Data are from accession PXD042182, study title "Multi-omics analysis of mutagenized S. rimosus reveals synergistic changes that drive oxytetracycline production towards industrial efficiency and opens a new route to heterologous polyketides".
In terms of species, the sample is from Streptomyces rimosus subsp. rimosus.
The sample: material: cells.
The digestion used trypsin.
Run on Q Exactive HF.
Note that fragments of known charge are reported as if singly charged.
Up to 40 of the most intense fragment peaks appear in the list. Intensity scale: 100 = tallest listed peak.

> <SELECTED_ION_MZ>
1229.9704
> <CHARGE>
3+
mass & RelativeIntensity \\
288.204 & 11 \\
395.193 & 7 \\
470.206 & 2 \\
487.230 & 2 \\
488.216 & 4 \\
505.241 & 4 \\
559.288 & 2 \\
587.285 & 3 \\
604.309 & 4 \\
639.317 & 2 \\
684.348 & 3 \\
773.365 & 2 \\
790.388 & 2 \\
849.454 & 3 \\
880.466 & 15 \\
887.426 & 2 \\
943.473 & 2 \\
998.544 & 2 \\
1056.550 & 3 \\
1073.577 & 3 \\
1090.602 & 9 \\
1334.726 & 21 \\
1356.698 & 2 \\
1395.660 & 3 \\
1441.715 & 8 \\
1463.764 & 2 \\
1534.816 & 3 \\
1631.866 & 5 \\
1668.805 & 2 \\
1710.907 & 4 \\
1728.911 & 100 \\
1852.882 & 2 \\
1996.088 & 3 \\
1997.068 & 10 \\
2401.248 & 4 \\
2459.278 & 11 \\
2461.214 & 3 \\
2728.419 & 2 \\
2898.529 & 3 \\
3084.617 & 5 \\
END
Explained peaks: 288.204 is y2, 395.193 is internal-PPAE, 487.230 is b5-H2O, 488.216 is b5-NH3, 505.241 is b5, 587.285 is b6-NH3, 604.309 is b6, 639.317 is internal-PPAEPF, 684.348 is y6, 773.365 is b7-NH3, 790.388 is b7, 880.466 is y8, 943.473 is b9-NH3, 998.544 is y19^2+, 1056.550 is b10-NH3, 1073.577 is b10, 1090.602 is y10, 1334.726 is y12, 1463.764 is y13, 1534.816 is y14, 1631.866 is y15, 1710.907 is y16-H2O, 1728.911 is y16, 1996.088 is y19, 2401.248 is y23, 2728.419 is y26, 2898.529 is y28, 3084.617 is y29
Shortlist:
1. VSFGNVWGLLVDGSFNPGLPPAEPFPIPVHSGDIR (confidence 90%)
Mods: none
Chemical formula: C173H255N43O47
Calculated mass: 3686.8886 Da
Precursor mass error: +0.2 ppm
Share of listed intensity explained: 82%
Cleavages seen: 16 of 34
Residues the ladder does not order: V1-N5, G8-L9, V11-D12, G13-N16, P17-L19, P24-F25, P26-I27, P28-V29, H30-D33, I34-R35